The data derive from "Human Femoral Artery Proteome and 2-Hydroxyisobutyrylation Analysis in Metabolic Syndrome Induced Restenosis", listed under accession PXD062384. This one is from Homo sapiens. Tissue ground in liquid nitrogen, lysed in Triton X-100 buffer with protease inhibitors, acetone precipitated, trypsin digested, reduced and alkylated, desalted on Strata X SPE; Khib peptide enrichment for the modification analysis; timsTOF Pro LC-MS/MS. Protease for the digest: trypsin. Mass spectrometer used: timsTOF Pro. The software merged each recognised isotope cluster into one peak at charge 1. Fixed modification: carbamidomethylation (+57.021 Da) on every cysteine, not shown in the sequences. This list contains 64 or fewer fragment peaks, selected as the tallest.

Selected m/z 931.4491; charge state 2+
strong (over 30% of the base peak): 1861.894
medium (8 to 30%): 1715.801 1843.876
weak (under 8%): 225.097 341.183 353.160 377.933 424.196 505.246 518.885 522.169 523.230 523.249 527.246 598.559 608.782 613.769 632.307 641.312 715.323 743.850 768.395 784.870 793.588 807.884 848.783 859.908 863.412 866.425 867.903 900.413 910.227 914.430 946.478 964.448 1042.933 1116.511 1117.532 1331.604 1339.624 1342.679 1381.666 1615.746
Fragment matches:
- 225.097: b2
- 353.160: b3
- 424.196: b4
- 505.246: b5-H2O
- 613.769: b11-H2O^2
- 743.850: b13^2
- 807.884: b14^2
- 946.478: y8
- 1116.511: b10
- 1339.624: y11
- 1715.801: b15
Call: HSQAVEELAEQLEQTK with a sodium ion in place of a proton (+21.982 Da); the site is not settled (90%)
From protein: Myosin-9 (MYH9, P35579)
Position in protein: 1194-1209
Protein's organism: Homo sapiens